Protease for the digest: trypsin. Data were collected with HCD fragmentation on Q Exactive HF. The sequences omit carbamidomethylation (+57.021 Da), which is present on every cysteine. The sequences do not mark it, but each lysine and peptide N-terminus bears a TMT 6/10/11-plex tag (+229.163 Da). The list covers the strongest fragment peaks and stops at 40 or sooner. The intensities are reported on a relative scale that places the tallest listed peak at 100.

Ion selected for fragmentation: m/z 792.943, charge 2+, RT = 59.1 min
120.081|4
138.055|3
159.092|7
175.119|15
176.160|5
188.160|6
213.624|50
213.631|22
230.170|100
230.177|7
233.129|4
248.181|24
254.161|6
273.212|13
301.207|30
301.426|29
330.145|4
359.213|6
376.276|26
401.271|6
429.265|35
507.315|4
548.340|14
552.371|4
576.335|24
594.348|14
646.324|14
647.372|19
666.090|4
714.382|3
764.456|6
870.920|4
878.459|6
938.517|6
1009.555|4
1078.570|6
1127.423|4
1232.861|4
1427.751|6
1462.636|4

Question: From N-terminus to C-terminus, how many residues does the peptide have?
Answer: 11 residues in total.

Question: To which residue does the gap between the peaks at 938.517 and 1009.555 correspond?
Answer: Spacing 71.038 -> alanine (A), residue mass 71.037.

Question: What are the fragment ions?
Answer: 120.08 is imm. F | 230.17 is intact tag | 273.21 is a1 | 301.21 is b1 | 376.28 is y1 | 401.27 is a2 | 429.27 is b2 | 507.32 is y2 | 548.34 is a3 | 576.34 is b3 | 594.35 is y3 | 647.37 is b4 | 764.46 is y5 | 878.46 is b7 | 938.52 is y7 | 1009.56 is y8 | 1078.57 is b9

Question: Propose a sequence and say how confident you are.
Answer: AQFASSGLSMK
How sure: firm, 99%

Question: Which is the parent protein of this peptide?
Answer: Conserved oligomeric Golgi complex subunit 1 (Cog1, Q9Z160), residues 493 to 503 (not unique: other genes encoding it, 1).

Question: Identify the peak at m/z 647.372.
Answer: The peak at m/z 647.372 is the ion b4, which here means the first 4 residues (AQFA), charge 1+.

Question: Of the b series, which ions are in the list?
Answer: b1, b2, b3, b4, b7 and b9.

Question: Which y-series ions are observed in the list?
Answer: y1, y2, y3, y5, y7 and y8.